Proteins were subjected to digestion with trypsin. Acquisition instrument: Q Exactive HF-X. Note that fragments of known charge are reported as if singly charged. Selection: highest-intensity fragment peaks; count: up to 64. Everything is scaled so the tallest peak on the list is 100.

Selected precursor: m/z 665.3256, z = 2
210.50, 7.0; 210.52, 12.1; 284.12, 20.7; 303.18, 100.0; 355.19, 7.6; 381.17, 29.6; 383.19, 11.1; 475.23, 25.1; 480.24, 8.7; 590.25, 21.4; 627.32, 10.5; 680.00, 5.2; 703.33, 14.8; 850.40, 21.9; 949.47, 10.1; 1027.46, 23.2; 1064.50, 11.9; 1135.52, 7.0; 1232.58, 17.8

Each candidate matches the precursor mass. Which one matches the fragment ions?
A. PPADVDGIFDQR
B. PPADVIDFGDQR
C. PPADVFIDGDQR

C; PPADVFIDGDQR.

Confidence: near certain, 99%
Annotated peaks:
- 284.12: internal PAD
- 303.18: y(2)
- 381.17: b(4)
- 383.19: internal PADV
- 475.23: y(4)
- 480.24: b(5)
- 590.25: y(5)
- 627.32: b(6)
- 703.33: y(6)
- 850.40: y(7)
- 949.47: y(8)
- 1027.46: b(10)
- 1064.50: y(9)
- 1135.52: y(10)
- 1232.58: y(11)